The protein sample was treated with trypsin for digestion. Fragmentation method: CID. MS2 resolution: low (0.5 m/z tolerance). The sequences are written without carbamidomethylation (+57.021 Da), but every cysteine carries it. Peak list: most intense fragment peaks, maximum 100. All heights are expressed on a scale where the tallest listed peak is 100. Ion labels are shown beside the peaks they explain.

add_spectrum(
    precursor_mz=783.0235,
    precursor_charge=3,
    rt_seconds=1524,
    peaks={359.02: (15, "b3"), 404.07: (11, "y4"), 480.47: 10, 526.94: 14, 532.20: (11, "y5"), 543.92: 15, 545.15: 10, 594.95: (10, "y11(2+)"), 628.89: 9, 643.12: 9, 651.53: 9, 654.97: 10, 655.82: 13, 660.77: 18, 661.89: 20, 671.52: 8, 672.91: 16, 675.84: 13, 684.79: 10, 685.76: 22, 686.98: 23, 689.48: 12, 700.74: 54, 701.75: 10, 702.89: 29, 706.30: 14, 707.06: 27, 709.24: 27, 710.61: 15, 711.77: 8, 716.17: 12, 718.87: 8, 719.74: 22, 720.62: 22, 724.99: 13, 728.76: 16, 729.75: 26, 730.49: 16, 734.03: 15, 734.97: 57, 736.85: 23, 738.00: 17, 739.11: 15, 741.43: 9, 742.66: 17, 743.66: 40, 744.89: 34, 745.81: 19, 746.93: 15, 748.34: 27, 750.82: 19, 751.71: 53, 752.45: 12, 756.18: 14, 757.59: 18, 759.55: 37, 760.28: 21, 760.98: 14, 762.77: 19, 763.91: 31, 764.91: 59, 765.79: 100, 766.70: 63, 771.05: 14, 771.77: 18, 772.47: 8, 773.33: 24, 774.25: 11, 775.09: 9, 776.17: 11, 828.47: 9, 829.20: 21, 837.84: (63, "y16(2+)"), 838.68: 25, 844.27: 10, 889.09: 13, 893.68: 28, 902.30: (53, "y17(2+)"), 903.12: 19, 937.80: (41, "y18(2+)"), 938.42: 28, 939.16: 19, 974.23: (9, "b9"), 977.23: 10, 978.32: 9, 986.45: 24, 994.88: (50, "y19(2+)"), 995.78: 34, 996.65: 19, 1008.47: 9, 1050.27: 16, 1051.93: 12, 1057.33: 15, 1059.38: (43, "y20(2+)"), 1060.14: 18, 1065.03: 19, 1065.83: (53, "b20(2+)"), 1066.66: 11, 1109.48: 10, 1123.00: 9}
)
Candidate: NDENAEGEDGKVEAIDEKGEAK, 99%
Formula: C94H151N27O43
Precursor error: +1.2 ppm
Explained intensity: 17%
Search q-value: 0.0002
Precursor neutral mass: 2346.049 Da
Order not fixed by the main ion series: N1-D2, G7-D9, G10-K11, V12-E17, G19-E20, A21-K22